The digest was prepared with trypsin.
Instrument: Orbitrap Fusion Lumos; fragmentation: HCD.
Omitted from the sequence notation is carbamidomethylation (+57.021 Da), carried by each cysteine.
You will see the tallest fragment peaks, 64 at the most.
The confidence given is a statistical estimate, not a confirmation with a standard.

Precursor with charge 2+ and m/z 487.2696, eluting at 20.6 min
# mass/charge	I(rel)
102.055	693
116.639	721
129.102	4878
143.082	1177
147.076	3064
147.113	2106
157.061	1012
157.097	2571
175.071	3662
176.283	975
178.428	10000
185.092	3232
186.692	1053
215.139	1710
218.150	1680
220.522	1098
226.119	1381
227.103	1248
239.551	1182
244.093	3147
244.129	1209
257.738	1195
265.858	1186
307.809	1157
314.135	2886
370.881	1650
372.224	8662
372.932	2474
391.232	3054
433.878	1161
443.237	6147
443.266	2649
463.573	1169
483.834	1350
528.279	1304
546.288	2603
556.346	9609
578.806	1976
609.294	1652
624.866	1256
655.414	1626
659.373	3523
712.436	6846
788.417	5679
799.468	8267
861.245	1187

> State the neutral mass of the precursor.
Neutral mass = 2 × (m/z − 1.00728) = 972.525 Da.

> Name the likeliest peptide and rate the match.
SSSGVIAPGAK - very high

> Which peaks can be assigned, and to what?
129.102 (y1-H2O), 147.076 (a2), 147.113 (y1), 157.061 (b2-H2O), 157.097 (int. GV), 175.071 (b2), 218.150 (y2), 226.119 (int. APG), 244.093 (b3-H2O), 244.129 (int. SGV), 372.224 (y4), 391.232 (y9-H2O(2+)), 443.266 (y5), 556.346 (y6), 655.414 (y7), 712.436 (y8), 799.468 (y9)

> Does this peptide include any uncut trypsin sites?
There are none.